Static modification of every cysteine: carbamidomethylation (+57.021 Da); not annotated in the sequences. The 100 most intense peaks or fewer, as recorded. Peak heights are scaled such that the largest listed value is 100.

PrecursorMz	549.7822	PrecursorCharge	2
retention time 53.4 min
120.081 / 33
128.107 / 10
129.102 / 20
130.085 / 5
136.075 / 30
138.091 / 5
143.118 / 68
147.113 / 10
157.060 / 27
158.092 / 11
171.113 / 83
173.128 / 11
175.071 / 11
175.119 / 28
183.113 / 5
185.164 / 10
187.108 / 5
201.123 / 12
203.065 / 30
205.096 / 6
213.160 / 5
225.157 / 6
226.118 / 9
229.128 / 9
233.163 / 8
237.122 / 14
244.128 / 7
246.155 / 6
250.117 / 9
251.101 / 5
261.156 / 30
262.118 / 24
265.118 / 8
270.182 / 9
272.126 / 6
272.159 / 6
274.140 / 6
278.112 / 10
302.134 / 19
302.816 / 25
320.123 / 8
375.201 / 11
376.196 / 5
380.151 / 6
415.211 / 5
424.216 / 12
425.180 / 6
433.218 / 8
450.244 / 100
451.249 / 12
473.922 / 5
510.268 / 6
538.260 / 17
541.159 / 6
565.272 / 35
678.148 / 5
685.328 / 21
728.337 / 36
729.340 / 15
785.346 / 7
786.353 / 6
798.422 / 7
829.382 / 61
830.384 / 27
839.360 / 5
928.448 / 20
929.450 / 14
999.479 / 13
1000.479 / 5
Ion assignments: 120.08 F immonium; 136.08 Y immonium; 143.12 a2; 158.09 y1-NH3; 171.11 b2; 173.13 VT-CO internal; 175.12 y1; 183.11 VT-H2O internal; 201.12 VT internal; 205.10 GF internal; 229.13 y2-NH3; 237.12 TY-CO internal; 246.16 y2; 265.12 TY internal; 270.18 b3; 272.16 AVT internal; 320.12 DGF internal; 376.20 y3-NH3; 433.22 y4-NH3; 450.24 y4; 451.25 y4 M+1; 565.27 y5; 728.34 y6; 729.34 y6 M+1; 829.38 y7; 830.38 y7 M+1; 928.45 y8; 929.45 y8 M+1; 999.48 y9; 1000.48 y9 M+1
Putative peptide: VAVTYDGFAR 99%
Modified residues: none | Theoretical neutral mass: 1097.5506 Da | Bonds covered: 8 of 9 | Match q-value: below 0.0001 | Source protein: Pyruvate kinase (pykF, B4EWN5) | Residues: 106-115 | Species: Proteus mirabilis | Neutral mass: 1097.550 Da
Apparently also in the isolation window: SDVLFNYNK, charge 2, m/z 550.27; its peaks: 147.11 y1; 203.07 b2; 261.16 y2; 302.13 b3; 424.22 y3; 538.26 y4; 685.33 y5

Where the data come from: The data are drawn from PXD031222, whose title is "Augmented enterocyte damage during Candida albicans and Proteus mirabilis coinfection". Organisms in this study: Candida albicans and Proteus mirabilis HI4320. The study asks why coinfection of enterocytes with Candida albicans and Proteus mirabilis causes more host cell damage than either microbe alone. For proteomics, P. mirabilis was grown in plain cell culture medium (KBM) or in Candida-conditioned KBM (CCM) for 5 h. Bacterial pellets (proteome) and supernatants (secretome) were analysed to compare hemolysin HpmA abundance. Sample details: strain: HI4320; medium: KBM cell culture medium; treatment: none (unconditioned medium); time: 5 h. Cleavage enzyme: trypsin. Tandem mass spectra were obtained on Q Exactive HF.